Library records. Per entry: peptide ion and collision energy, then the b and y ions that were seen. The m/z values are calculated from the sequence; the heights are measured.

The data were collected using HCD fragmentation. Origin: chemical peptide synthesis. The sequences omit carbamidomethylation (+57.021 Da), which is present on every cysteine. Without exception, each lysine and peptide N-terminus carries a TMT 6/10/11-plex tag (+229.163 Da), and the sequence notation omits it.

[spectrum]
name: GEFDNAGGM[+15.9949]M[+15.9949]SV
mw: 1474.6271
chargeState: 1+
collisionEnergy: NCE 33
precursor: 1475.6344
mz	Relative	Annotation
678.330	999	b4
863.410	470	b6
792.373	460	b5
977.453	290	b8
920.431	250	b7
416.234	230	b2
563.303	140	b3
1124.488	80	b9
287.192	50	b1
352.154	20	y3
1358.555	10	b11

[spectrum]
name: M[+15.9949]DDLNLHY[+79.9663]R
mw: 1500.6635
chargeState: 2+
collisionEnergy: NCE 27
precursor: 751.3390
mz	Relative	Annotation
895.419	999	y6
607.260	939	b3
492.233	559	b2
175.119	549	y1
1010.445	460	y7
377.206	450	b1
418.149	240	y2
555.208	210	y3
668.292	190	y4
1125.472	160	y8
834.386	130	b5
782.335	120	y5
947.471	110	b6
1084.529	100	b7
1327.559	100	b8
664.283	70	b8++
542.768	50	b7++

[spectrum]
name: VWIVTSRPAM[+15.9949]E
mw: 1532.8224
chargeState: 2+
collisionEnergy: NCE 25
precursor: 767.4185
mz	Relative	Annotation
329.239	999	b1
1205.598	519	y10
628.402	370	b3
515.318	350	b2
693.892	340	b10++
463.186	320	y4
727.470	270	b4
906.435	260	y8
807.367	230	y7
536.329	210	b7++
1019.519	150	y9
1071.651	90	b7
706.319	60	y6
828.518	60	b5
915.550	60	b6

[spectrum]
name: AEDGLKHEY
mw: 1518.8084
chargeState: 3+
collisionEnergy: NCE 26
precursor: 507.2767
mz	Relative	Annotation
536.824	999	b6++
605.353	470	b7++
545.277	350	b3
488.277	330	y6++
448.183	150	y3
602.298	100	b4
182.081	60	y1
715.382	60	b5
403.224	50	y4++
545.790	50	y7++
805.441	40	y4
311.124	30	y2
430.250	30	b2
459.766	20	y5++

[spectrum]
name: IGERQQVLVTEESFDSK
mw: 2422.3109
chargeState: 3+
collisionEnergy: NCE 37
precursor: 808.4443
mz	Relative	Annotation
463.308	999	y2
577.348	599	b8++
626.882	430	b9++
578.335	410	y3
520.806	350	b7++
376.276	330	y1
812.435	330	y5
806.449	300	b12++
741.927	270	b11++
725.403	240	y4
471.272	210	b6++
941.478	190	y6
1171.568	170	y8
677.406	160	b10++
981.013	130	b15++
343.254	110	b1
529.318	110	b3
849.965	110	b13++
1070.520	100	y7
343.213	70	b4++
1041.039	70	y16++
407.243	60	b5++
923.499	50	b14++
1153.689	50	b8
1270.636	50	y9
685.419	40	b4
1040.605	40	b7
1252.757	40	b9
1383.720	30	y10
1482.848	30	b11
400.276	20	b2

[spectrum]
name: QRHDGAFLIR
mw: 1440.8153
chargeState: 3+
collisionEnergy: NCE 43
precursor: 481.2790
mz	Relative	Annotation
175.119	999	y1
676.414	500	y6
447.741	490	b6++
521.275	480	b7++
120.081	470	F immonium
383.712	330	b4++
791.441	220	y7
358.229	180	b1
412.222	180	b5++
548.355	140	y4
257.669	130	b2++
401.287	120	y3
288.203	100	y2
577.817	90	b8++
928.500	90	y8
514.330	70	b2
619.393	70	y5
634.359	70	b9++
326.198	60	b3++
464.754	50	y8++
894.474	50	b6
542.804	30	y9++
766.416	30	b4
1041.543	30	b7

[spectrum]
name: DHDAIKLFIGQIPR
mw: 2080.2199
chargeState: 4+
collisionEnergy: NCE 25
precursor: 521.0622
mz	Relative	Annotation
417.920	999	b7+++
380.226	919	b6+++
570.336	829	y5
683.420	519	y6
334.664	360	b4++
466.943	310	b8+++
299.145	290	b3++
650.919	250	y9++
830.488	210	y7
699.911	200	b8++
569.835	160	b6++
626.377	140	b7++
504.638	100	b9+++
707.461	100	y10++
513.314	90	y4
668.320	90	b4
943.572	90	y8
391.206	80	b5++
742.979	80	y11++
241.632	70	b2++
272.172	70	y2
385.256	70	y3
342.214	60	y6++
482.256	40	b2
756.453	40	b9++
523.645	30	b10+++
597.283	30	b3
285.672	20	y5++
345.197	20	b1
415.748	20	y7++
566.331	20	b11+++
784.964	20	b10++
800.493	20	y12++
848.993	20	b11++
175.119	10	y1
257.161	10	y4++

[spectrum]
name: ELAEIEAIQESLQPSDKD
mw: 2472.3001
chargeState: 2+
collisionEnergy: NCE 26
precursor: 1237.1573
mz	Relative	Annotation
790.414	999	y5
491.303	320	y2
1098.624	320	b8
914.503	220	b6
785.461	200	b5
1118.589	190	y8
985.540	180	b7
1683.900	180	b13
918.473	150	y6
1375.690	150	y10
672.377	140	b4
1226.683	130	b9
1355.726	130	b10
1170.639	120	b17++
1247.632	120	y9
543.334	70	b3
472.297	60	b2
1031.557	60	y7
1559.811	60	y12
359.213	50	b1
1488.774	50	y11
1555.842	50	b12
1442.758	40	b11
1688.854	40	y13
606.330	30	y3
693.362	20	y4
1983.012	20	b16
1801.938	10	y14

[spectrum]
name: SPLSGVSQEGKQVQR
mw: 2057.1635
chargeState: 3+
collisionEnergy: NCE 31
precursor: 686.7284
mz	Relative	Annotation
871.492	999	y14++
317.202	500	b1
472.796	375	y6++
942.533	312	b14++
175.119	250	y1
671.393	187	b5
644.862	125	y9++
766.423	125	y12++
770.461	125	b6
828.970	125	b12++
878.504	125	b13++
1114.594	125	b9
527.339	62	b3
722.907	62	y11++
764.940	62	b11++
944.584	62	y6